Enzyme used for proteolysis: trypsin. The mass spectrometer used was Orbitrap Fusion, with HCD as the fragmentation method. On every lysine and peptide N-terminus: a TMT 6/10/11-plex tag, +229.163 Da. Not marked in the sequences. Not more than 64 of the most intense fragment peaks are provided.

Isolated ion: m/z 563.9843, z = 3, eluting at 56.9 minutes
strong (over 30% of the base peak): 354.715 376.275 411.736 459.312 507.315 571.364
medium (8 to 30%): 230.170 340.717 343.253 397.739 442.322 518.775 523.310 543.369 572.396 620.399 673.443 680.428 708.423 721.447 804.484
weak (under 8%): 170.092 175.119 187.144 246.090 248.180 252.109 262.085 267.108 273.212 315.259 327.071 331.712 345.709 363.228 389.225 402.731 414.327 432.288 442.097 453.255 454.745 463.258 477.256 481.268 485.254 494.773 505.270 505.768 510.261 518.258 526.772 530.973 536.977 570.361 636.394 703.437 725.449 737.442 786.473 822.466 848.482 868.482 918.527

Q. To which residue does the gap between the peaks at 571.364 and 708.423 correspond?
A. Gap: 137.059 | Match: histidine (H) | Residue mass: 137.059

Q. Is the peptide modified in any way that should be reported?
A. Yes. To report: oxidation on M6.

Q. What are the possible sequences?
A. LVEHNM[Oxidation]TLMK
ID confidence: 95%
Competing matches: none close

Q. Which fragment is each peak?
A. 230.170 = intact tag; 252.109 = internal HN; 262.085 = internal NM[Oxidation]; 267.108 = internal EH; 315.259 = a1; 343.253 = b1; 345.709 = b4-H2O++; 354.715 = b4++; 376.275 = y1; 402.731 = b5-H2O++; 411.736 = b5++; 414.327 = a2; 442.322 = b2; 485.254 = b6++; 507.315 = y2; 526.772 = b7-H2O++; 543.369 = a3; 571.364 = b3; 620.399 = y3; 680.428 = a4; 703.437 = y4-H2O; 708.423 = b4; 721.447 = y4; 804.484 = y5-CH4SO; 822.466 = b5; 868.482 = y5; 918.527 = y6-CH4SO

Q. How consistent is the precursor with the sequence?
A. The deviation from the calculated m/z of 563.9859 is -2.9 ppm.

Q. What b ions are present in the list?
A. b1, b2, b3, b4, b5 and b6.

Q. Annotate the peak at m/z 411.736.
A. The annotation at m/z 411.736 is b5++, which stands for the first 5 residues (LVEHN), charge 2+.

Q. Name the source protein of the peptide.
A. Proline dehydrogenase 1, mitochondrial (slgA, Q04499), residues 148 to 157.